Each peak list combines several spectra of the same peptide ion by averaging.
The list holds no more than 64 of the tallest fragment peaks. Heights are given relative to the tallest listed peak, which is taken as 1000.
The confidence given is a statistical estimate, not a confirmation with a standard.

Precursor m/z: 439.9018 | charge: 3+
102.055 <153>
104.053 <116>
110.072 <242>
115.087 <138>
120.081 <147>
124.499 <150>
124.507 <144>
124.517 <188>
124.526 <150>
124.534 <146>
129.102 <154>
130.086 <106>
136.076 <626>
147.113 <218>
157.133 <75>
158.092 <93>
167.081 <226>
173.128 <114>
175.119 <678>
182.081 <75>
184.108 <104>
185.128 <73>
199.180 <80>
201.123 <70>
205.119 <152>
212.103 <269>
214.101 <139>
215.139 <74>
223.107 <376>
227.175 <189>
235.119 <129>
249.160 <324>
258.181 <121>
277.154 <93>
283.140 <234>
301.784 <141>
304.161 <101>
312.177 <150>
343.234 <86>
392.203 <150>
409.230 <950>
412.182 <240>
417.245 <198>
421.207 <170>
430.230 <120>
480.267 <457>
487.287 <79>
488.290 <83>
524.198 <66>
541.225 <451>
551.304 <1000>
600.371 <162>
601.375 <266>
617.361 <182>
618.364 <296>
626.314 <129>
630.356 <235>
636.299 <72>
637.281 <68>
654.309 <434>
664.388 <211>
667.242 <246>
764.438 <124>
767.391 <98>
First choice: PNAEELLAAPHR - 99%
Modifications: none | Elemental formula: C57H92N18O18 | Theoretical neutral mass: 1316.6837 Da | Intensity explained: 52% | Bond coverage: 10 of 11 | Protein: tRNA dimethylallyltransferase (miaA, P16384) | Location: 57-68 | Species: Escherichia coli
Fragment annotation:
102.055 <153> <Imm-E>
104.053 <116> <none>
110.072 <242> <Imm-H>
115.087 <138> <none>
120.081 <147> <none>
124.499 <150> <none>
124.507 <144> <none>
124.517 <188> <none>
124.526 <150> <none>
124.534 <146> <none>
129.102 <154> <none>
130.086 <106> <none>
136.076 <626> <none>
147.113 <218> <none>
157.133 <75> <int LA-CO>
158.092 <93> <y(1)-NH3>
167.081 <226> <none>
173.128 <114> <none>
175.119 <678> <y(1)>
182.081 <75> <none>
184.108 <104> <a(2)>
185.128 <73> <int LA>
199.180 <80> <int LL-CO>
201.123 <70> <none>
205.119 <152> <y(3)++>
212.103 <269> <b(2)>
214.101 <139> <none>
215.139 <74> <none>
223.107 <376> <none>
227.175 <189> <int LL>
235.119 <129> <int PH>
249.160 <324> <none>
258.181 <121> <none>
277.154 <93> <none>
283.140 <234> <b(3)>
301.784 <141> <none>
304.161 <101> <none>
312.177 <150> <y(2)>
343.234 <86> <none>
392.203 <150> <y(3)-NH3>
409.230 <950> <y(3)>
412.182 <240> <b(4)>
417.245 <198> <none>
421.207 <170> <none>
430.230 <120> <none>
480.267 <457> <y(4)>
487.287 <79> <none>
488.290 <83> <none>
524.198 <66> <b(5)-NH3>
541.225 <451> <b(5)>
551.304 <1000> <y(5)>
600.371 <162> <none>
601.375 <266> <none>
617.361 <182> <none>
618.364 <296> <none>
626.314 <129> <a(6)>
630.356 <235> <none>
636.299 <72> <b(6)-H2O>
637.281 <68> <b(6)-NH3>
654.309 <434> <b(6)>
664.388 <211> <y(6)>
667.242 <246> <none>
764.438 <124> <none>
767.391 <98> <b(7)>

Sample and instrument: The analysed material came from Escherichia coli. Fragment ions were generated by HCD.